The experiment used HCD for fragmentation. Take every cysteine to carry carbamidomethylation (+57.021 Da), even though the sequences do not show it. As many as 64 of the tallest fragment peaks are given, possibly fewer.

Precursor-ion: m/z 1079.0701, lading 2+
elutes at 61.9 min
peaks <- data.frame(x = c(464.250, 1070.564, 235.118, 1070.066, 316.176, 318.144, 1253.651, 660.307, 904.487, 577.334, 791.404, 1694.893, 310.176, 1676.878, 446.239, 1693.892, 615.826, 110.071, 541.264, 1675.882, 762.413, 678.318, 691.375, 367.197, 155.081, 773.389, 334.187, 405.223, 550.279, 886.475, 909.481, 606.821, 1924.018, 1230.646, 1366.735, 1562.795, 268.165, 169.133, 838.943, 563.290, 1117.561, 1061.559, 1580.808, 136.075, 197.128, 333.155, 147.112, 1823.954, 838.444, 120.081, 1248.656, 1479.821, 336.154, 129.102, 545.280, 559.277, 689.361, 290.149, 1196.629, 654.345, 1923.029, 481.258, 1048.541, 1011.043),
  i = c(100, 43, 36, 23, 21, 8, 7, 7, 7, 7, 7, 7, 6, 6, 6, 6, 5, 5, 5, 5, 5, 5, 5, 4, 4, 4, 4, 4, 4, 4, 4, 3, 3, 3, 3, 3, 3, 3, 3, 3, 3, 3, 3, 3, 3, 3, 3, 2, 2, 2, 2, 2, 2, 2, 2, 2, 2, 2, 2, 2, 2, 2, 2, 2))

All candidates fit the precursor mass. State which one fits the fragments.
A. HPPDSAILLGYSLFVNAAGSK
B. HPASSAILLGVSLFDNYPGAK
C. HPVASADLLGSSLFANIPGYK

HPVASADLLGSSLFANIPGYK, option C.

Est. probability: 0.99
Annotated peaks:
- y1, 147.11
- y2, 310.18
- y3, 367.20
- y4, 464.25
- y5, 577.33
- y6, 691.38
- y7, 762.41
- y8, 909.48
- y11, 1196.63
- y12, 1253.65
- y13, 1366.74
- y14, 1479.82
- y18, 1823.95
- y19, 1923.03
- b2, 235.12
- b3, 334.19
- b4, 405.22
- b6, 563.29
- b7, 678.32
- b8, 791.40
- b9, 904.49
- b10++, 481.26
- b11, 1048.54
- b13, 1248.66
- b16, 1580.81
- b17, 1693.89
- y1-H2O, 129.10
- y4-H2O, 446.24
- b3-H2O, 316.18
- b6-H2O, 545.28
- b7-H2O, 660.31
- b8-H2O, 773.39
- b9-H2O, 886.48
- b12-H2O, 1117.56
- b13-H2O, 1230.65
- b13-H2O++, 615.83
- b14-H2O++, 689.36
- b16-H2O, 1562.80
- b17-H2O, 1675.88
- b17-H2O++, 838.44
- parent-H2O++, 1070.07
- parent-NH3++, 1070.56
- internal PG, 155.08
- internal PV-CO, 169.13
- internal PV, 197.13
- internal PVA, 268.17
- internal PGY, 318.14
- internal FAN, 333.16
- internal PVASAD, 541.26
- imm(H), 110.07
- imm(F), 120.08
- imm(Y), 136.08
- b17-H2O++ isotope, 838.94
- b17-H2O isotope, 1676.88
- b17 isotope, 1694.89
- y19 isotope, 1924.02